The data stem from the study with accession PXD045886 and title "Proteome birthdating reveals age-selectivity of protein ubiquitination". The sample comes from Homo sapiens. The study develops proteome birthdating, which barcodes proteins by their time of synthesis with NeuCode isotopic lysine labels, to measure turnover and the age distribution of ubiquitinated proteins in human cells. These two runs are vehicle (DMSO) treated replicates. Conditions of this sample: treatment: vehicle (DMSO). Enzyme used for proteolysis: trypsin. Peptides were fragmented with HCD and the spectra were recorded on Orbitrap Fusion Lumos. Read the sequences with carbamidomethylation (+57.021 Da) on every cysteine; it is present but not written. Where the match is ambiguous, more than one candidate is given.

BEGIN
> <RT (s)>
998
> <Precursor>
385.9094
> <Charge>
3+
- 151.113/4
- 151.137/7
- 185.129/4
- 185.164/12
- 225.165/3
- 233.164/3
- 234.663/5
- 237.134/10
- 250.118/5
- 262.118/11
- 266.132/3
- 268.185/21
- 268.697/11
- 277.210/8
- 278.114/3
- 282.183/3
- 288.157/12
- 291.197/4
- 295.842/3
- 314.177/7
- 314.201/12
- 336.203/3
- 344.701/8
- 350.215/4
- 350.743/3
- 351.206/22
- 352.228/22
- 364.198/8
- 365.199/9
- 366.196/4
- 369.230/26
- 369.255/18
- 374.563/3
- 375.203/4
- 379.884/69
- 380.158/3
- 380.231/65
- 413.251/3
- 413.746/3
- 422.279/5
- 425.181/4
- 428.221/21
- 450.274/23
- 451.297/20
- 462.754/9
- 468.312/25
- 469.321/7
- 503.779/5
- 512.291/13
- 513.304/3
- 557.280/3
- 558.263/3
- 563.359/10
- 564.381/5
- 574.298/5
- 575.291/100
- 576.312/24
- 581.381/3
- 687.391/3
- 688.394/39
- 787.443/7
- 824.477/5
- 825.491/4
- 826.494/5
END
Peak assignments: 151.137: y1, 314.201: y2, 288.157: y4(2+), 688.394: y5, 344.701: y5(2+), 512.291: y8(2+), 369.255: b3, 185.129: b3(2+), 234.663: b4(2+), 503.779: y8-NH3(2+), 352.228: b3-NH3, 451.297: b4-NH3, 564.381: b5-NH3, 825.491: b7-NH3, 413.251: b7-NH3(2+), 380.231: precursor-NH3(3+), 336.203: internal VHV, 350.215: internal HVI, 375.203: internal IFN, 425.181: internal FNY
Candidate: K(+4.03)VHVIFNYK(+4.03) [0.98]
Mods: a SILAC label on K1 and a SILAC label on K9 | Molecular formula: C56H78[2H]8N14O12 | Error: +1.0 ppm | Share of listed intensity explained: 33% | Bond coverage: 6 of 8 | Protein: Calreticulin (CALR, P27797)